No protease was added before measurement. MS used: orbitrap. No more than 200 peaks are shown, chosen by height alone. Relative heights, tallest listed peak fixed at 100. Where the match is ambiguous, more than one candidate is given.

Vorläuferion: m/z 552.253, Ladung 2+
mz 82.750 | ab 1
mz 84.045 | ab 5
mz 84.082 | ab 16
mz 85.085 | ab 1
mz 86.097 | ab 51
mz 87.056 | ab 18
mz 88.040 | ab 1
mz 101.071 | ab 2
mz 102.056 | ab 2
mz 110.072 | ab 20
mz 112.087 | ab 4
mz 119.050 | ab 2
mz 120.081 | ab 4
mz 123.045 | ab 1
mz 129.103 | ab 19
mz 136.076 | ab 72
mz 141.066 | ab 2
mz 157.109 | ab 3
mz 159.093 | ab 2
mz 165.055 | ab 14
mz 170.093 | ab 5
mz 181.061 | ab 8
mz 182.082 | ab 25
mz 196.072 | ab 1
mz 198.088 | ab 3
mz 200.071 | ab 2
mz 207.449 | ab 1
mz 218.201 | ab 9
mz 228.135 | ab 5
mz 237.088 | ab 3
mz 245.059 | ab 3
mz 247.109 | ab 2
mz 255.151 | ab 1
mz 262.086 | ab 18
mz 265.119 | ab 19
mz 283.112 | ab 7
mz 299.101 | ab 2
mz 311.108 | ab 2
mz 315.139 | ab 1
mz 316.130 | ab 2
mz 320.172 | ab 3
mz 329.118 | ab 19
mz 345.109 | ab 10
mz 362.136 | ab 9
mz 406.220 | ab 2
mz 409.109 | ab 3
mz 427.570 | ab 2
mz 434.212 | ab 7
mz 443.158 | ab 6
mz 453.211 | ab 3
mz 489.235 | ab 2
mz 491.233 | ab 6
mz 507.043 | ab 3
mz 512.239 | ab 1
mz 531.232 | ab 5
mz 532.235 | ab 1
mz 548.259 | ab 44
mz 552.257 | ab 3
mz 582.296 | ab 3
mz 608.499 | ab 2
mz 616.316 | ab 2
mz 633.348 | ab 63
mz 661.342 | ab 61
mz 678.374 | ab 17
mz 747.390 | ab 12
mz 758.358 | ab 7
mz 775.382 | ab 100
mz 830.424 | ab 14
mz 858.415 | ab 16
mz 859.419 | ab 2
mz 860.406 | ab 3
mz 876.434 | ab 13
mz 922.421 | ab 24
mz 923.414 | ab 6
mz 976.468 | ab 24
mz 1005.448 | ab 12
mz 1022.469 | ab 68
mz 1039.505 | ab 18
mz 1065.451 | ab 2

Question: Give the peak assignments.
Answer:
182.082,y1+
329.118,y2+
443.158,y3+
320.172,b2+
434.212,b3+
491.233,b4+
548.259,b5+
661.342,b6+
775.382,b7+
922.421,b8+
265.119,y2-CH4SO+
311.108,y2-H2O+
531.232,b5-NH3+
758.358,b7-NH3+
406.220,a3+
633.348,a6+
747.390,a7+
228.135,int(IN)
262.086,int(NM(ox))
86.097,imm L/I
87.056,imm N
112.087,imm R-NH3
136.076,imm Y
532.235,b5-NH3+ isotope

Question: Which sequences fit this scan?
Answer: {"RYNGGINM(ox)Y": "firm"}

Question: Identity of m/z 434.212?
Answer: Assignment for m/z 434.212: b3+, i.e. the first 3 residues (RYN), charge 1+.

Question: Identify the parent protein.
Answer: Serpin B7 (SERPINB7, O75635), residues 230 to 238.